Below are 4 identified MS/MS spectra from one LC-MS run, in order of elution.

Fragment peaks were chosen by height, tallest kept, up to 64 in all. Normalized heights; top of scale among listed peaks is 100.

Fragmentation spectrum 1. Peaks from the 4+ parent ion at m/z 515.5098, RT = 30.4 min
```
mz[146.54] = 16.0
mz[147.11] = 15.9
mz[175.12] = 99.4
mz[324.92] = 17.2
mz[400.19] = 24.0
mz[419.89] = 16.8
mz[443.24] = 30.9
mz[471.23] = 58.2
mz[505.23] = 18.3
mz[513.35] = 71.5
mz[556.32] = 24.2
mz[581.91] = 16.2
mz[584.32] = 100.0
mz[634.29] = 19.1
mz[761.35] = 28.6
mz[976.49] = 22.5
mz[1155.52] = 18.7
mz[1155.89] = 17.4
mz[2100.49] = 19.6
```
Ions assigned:
ion	m/z
y1	175.12
b3	400.19
a4	443.24
b4	471.23
y4	505.23
a5	556.32
b5	584.32
y6	761.35
y8	976.49
Interpretation: RDQALLEEQSKQQSNER
Certainty: 90%
Not ruled out: nothing close
Theoretical neutral mass: 2058.0090 Da
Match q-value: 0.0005
Neutral mass: 2058.010 Da

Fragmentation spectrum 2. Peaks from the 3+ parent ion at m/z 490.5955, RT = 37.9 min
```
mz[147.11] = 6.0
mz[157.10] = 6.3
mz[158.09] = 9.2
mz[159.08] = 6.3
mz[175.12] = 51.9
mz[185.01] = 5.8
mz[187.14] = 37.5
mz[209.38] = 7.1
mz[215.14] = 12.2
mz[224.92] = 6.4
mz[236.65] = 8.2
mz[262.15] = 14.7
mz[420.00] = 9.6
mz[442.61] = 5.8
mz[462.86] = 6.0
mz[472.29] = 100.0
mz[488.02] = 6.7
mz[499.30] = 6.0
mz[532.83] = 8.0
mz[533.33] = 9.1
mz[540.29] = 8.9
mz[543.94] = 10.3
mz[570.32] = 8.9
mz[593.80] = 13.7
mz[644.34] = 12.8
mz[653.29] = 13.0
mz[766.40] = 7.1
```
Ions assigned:
ion	m/z
y1-NH3	158.09
y1	175.12
y4++	236.65
y2	262.15
y4	472.29
b6	570.32
y6	644.34
Interpretation: KIAEGAQQGDPLSR
Certainty: 90%
Not ruled out: nothing close
Theoretical neutral mass: 1468.7634 Da
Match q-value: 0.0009
Neutral mass: 1468.765 Da

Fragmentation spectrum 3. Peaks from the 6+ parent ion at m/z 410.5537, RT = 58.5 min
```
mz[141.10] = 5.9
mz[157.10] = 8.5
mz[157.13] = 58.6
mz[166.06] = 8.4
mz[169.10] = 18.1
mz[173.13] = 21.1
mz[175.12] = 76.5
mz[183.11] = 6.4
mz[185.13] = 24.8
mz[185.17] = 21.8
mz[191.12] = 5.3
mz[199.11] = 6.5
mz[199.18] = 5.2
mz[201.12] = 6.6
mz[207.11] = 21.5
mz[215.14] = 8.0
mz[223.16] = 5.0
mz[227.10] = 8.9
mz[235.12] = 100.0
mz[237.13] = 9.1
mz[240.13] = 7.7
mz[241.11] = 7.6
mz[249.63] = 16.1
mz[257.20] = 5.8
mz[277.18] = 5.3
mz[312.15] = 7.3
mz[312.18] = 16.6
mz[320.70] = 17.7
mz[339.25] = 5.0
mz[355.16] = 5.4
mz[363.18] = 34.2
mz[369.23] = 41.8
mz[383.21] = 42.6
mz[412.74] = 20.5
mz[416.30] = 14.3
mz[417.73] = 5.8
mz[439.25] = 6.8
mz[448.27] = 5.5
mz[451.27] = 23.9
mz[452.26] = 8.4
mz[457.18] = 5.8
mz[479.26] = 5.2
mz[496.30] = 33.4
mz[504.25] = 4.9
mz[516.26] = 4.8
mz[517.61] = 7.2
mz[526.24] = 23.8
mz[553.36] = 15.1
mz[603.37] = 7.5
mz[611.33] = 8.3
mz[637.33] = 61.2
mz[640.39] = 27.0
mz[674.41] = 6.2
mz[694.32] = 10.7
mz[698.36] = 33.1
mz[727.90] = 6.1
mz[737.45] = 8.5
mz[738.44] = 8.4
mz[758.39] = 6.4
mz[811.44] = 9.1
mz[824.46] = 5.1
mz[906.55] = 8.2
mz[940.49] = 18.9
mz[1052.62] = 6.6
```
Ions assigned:
ion	m/z
y1	175.12
b2	235.12
b5++	312.15
y2	312.18
internal PEQ	355.16
b3	363.18
y3	383.21
y4	496.30
y13+++	517.61
b4	526.24
y5	611.33
y6	698.36
y7	811.44
y8	940.49
Interpretation: PHQYPALTPEQKKELSDIAHR
Certainty: 99%
Not ruled out: nothing close
Theoretical neutral mass: 2457.2765 Da
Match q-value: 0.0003
Neutral mass: 2457.279 Da

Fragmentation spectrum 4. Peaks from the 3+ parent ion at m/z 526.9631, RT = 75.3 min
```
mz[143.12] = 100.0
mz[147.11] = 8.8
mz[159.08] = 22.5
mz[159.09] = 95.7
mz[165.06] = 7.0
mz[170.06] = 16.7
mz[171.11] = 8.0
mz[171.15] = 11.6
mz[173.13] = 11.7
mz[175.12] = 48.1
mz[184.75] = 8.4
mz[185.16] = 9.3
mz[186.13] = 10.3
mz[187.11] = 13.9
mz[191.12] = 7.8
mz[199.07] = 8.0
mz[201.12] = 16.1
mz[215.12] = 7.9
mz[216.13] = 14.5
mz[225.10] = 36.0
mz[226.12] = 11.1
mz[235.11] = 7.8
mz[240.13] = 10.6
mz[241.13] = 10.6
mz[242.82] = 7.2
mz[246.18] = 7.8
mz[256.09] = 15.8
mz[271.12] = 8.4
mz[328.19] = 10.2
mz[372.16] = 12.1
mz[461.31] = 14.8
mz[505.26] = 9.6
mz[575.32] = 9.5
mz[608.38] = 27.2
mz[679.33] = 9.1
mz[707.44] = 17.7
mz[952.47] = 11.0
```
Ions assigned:
ion	m/z
a2	143.12
y1	147.11
b2	171.11
y2	246.18
internal VDI	328.19
y4	461.31
y10++	575.32
y5	608.38
y6	707.44
Interpretation: AVTGTDVDIVFSKVK
Certainty: 99%
Not ruled out: nothing close
Theoretical neutral mass: 1577.8665 Da
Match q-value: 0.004
Neutral mass: 1577.867 Da

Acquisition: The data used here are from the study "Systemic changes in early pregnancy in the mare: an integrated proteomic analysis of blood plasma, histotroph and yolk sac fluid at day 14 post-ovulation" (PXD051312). Organism of origin: Equus caballus. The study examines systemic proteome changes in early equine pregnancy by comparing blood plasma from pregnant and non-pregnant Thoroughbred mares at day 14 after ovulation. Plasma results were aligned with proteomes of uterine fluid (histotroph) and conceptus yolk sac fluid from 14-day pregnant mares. Proteolysis: trypsin. Fragmentation = HCD.